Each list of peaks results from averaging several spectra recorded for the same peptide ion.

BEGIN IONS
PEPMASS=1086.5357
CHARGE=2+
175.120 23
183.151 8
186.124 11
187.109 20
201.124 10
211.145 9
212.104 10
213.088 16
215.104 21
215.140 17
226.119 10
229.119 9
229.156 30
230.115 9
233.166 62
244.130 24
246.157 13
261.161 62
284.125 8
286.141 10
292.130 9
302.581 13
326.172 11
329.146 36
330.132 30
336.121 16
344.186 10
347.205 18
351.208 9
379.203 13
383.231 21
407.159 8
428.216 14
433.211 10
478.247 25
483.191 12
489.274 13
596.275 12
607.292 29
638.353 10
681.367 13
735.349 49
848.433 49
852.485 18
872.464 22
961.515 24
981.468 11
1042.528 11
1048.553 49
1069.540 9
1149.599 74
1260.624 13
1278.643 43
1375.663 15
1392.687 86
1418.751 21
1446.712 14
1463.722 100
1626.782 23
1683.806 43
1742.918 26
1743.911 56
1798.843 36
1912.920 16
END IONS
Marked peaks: 175.120 = y1, 246.157 = y2, 347.205 = y3, 478.247 = y4, 607.292 = y5, 735.349 = y6, 848.433 = y7, 961.515 = y8, 1048.553 = y9, 1149.599 = y10, 1278.643 = y11, 1392.687 = y12, 1463.722 = y13, 1626.782 = y14, 1683.806 = y15, 1798.843 = y16, 261.161 = b2, 489.274 = b4, 1260.624 = y11-H2O, 1375.663 = y12-NH3, 233.166 = a2, 201.124 = internal-SL, 229.119 = internal-LD, 286.141 = internal-LDG, 292.130 = internal-GYA, 336.121 = internal-DGY, 407.159 = internal-DGYA
Best candidate: FLLDGYANETSLLQEMTAR - 0.99
Chemical formula: C95H150N24O32S
Bonds covered: 17 of 18
Residues whose order the peaks leave open: F1-L2

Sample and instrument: The sample under study is from Escherichia coli. Fragmentation was carried out by HCD.